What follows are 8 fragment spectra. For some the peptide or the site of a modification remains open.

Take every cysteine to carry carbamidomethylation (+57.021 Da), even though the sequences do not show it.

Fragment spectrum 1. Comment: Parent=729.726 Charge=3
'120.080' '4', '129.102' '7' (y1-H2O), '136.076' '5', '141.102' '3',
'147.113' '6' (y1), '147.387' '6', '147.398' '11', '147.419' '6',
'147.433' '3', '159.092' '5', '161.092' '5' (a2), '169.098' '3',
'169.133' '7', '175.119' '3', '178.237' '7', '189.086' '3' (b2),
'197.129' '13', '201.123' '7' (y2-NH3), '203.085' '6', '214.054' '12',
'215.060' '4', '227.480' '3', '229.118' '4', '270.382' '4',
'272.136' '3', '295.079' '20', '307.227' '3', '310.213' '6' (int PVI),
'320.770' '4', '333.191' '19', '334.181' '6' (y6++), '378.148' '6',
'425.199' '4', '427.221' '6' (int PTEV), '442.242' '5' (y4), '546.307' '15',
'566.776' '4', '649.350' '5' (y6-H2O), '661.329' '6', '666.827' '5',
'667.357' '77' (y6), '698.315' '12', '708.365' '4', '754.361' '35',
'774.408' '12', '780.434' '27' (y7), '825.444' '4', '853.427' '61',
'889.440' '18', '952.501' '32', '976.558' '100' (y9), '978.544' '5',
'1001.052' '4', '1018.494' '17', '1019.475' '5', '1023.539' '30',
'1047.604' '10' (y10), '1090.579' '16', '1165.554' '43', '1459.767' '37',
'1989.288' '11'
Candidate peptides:
* STPPTEVTEVVAPVIPQHSAK - 0.90
Calculated monoisotopic mass: 2186.1583 Da; Cleavages seen: 7 of 20

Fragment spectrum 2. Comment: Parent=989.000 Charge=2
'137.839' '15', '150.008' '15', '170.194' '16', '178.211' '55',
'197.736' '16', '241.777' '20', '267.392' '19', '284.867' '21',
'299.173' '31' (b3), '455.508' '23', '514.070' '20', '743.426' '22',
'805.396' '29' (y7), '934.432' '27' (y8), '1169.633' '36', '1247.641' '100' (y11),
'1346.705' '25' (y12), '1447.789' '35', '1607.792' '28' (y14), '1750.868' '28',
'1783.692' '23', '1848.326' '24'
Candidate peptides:
* VQAACTVSLLETAQCVAR - 0.90
Calculated monoisotopic mass: 1975.9819 Da; Cleavages seen: 6 of 17

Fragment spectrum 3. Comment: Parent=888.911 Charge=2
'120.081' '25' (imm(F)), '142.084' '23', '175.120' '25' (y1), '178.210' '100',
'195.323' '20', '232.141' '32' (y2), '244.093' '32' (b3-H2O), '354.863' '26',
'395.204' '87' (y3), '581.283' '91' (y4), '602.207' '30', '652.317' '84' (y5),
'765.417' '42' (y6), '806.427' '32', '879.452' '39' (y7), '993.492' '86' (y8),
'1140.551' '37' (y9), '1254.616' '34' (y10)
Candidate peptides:
* SSSFNNFNNLAWYGR - 0.99
Calculated monoisotopic mass: 1775.8016 Da; Cleavages seen: 10 of 14

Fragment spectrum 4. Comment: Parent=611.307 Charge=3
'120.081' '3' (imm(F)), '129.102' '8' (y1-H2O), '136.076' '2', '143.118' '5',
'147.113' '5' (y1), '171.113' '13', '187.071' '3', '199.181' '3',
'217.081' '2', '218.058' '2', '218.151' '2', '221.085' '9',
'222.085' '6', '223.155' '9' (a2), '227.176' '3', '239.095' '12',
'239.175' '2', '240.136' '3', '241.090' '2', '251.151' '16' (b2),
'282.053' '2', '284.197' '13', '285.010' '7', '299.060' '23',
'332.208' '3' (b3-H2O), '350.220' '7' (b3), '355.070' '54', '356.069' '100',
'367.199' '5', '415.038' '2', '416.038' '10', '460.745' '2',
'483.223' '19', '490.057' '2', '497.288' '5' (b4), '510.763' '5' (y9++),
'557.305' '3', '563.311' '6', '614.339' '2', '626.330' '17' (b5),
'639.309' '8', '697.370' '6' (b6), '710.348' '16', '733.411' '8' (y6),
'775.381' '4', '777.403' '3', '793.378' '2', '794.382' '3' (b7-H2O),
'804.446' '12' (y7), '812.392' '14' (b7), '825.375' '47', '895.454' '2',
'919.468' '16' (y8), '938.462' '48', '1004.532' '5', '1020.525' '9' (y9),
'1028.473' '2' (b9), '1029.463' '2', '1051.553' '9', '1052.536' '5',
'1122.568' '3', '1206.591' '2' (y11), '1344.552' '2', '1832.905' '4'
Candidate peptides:
* HLVFEADTDADEKLTK - 0.99
Calculated monoisotopic mass: 1830.9000 Da; Cleavages seen: 10 of 15

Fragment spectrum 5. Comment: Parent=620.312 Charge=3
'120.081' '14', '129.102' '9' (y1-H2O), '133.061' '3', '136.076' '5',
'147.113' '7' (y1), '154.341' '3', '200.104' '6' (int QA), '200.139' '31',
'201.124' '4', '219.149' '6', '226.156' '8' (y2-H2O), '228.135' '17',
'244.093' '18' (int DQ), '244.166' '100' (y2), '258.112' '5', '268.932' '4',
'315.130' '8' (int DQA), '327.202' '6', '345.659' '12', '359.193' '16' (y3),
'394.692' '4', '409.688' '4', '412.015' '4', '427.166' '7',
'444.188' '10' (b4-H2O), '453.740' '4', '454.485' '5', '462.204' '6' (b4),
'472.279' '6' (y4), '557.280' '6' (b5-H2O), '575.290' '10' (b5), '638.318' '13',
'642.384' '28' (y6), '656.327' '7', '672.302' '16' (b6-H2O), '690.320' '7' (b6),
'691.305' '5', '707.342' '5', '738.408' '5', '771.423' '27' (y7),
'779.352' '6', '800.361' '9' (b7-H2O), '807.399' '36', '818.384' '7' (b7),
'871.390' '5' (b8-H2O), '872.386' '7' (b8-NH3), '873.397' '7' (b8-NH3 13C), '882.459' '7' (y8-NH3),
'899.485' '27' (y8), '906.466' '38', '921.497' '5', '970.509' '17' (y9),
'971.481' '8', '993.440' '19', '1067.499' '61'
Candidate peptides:
* QTMTIDQAAQEGLIDPK - 0.99
Calculated monoisotopic mass: 1857.9142 Da; Cleavages seen: 12 of 16

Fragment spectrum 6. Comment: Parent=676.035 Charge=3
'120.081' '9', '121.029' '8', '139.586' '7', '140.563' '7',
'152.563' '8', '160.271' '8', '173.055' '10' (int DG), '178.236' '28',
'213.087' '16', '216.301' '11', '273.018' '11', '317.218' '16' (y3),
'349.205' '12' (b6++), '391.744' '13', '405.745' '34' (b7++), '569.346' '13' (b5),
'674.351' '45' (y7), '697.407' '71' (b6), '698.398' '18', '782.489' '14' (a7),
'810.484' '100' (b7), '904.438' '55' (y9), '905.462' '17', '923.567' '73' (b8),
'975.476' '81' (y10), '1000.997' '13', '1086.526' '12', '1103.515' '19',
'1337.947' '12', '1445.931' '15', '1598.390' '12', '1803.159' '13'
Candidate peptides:
* IRGLEQLLQATEGNADGLK - 0.55
* LRGLEQLLQATEGNADGLK - 0.30

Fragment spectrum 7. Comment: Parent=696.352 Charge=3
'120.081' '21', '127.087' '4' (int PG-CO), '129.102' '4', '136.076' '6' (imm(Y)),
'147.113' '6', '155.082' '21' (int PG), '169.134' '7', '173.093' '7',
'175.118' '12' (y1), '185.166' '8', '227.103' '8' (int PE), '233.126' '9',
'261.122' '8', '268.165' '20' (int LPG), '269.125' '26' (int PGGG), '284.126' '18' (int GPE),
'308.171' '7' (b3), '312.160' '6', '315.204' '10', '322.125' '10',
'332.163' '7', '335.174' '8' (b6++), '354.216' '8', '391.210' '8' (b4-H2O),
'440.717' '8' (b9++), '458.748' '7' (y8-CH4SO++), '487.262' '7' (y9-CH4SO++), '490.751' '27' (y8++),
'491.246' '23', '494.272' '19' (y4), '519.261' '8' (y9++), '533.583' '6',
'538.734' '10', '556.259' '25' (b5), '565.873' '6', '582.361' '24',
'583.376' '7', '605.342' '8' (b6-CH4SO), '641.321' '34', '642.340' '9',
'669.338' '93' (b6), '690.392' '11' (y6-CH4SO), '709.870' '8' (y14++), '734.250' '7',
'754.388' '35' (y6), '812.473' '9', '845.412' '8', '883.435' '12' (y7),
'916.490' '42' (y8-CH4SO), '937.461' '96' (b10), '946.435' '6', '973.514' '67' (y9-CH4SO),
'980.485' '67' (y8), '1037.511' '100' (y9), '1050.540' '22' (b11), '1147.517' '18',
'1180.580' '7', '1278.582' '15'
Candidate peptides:
* HAVTM[+15.9949]LPGGGIGPELM[+15.9949]GYVR - 0.99
Calculated monoisotopic mass: 2086.0340 Da; Cleavages seen: 11 of 19

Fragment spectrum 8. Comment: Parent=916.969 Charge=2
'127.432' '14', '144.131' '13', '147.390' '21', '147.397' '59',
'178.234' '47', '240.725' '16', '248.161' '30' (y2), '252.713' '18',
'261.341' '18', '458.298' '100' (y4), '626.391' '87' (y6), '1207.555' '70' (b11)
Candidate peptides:
* VASDADKEEYVPAPITK - 0.60
* another sequence or form - 0.40

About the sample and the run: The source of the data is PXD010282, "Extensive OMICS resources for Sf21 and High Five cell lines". Species listed for the study: Spodoptera frugiperda and Trichoplusia ni. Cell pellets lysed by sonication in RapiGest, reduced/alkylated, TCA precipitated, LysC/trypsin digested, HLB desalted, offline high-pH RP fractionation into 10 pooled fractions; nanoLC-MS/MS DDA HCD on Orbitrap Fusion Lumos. Peptides were produced with trypsin as the protease. Charge deconvolution was applied to those fragments whose charge was readable.